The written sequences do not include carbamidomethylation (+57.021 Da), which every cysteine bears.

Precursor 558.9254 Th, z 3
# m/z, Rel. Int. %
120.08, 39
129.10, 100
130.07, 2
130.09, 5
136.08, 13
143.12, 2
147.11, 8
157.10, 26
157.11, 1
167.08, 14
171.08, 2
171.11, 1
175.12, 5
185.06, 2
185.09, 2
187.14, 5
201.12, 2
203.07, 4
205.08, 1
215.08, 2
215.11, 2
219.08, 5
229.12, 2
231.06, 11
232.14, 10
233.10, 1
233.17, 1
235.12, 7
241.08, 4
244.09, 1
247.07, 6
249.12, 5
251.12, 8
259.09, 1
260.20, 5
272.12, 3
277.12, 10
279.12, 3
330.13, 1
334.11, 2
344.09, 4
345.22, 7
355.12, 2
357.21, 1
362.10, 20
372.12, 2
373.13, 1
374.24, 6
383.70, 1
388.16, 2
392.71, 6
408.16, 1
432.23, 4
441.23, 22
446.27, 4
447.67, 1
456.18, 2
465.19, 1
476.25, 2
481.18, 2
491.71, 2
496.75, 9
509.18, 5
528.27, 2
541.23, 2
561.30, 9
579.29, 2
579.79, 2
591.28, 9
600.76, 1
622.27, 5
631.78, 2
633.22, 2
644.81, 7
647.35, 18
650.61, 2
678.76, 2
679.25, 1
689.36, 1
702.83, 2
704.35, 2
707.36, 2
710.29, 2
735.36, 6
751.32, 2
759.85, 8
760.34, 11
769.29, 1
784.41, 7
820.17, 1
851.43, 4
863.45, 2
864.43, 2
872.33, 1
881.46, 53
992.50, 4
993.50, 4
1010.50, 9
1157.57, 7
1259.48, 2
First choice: GVDDMFEPHSWNLK (prob. 99%)
Mods: none; Molecular formula: C75H107N19O23S; Mass error: +2.1 ppm; Matched intensity: 71%; Bond coverage: 11 of 13; Taxon: Homo sapiens; Measured neutral mass: 1673.754 Da; Residues whose order the peaks leave open: G1-V2, S10-W11
Peak identities:
mz,ion
120.08,immonium F
129.10,a2
130.09,y1-NH3
147.11,y1
157.10,b2
203.07,int. DD-CO
219.08,int. DM-CO
231.06,int. DD
235.12,int. PH
247.07,int. DM
249.12,int. FE-CO
251.12,int. MF-CO
260.20,y2
272.12,b3
277.12,int. FE
279.12,int. MF
330.13,int. VDD
357.21,y3-NH3
362.10,int. DDM
374.24,y3
383.70,y6-H2O++
388.16,int. SWN
392.71,y6++
408.16,int. MFE
432.23,y7-H2O++
441.23,y7++
496.75,y8-H2O++
579.29,y9++
579.79,y9++ isotope
622.27,int. PHSWN
644.81,y10++
647.35,y5
735.36,int. PHSWNL
751.32,y12-NH3++
784.41,y6
863.45,y7-H2O
864.43,y7-NH3
881.46,y7
992.50,y8-H2O
993.50,y8-H2O isotope
1010.50,y8
1157.57,y9

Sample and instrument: Sample source (organism): Homo sapiens. The sample: material: peripheral blood mononuclear cell nuclear extract; treatment: none (nuclear proteome); extract: nuclear extract, FASP digest; method: label-free, SAX fractionation; fraction: SAX pH 3. Fragmented using HCD.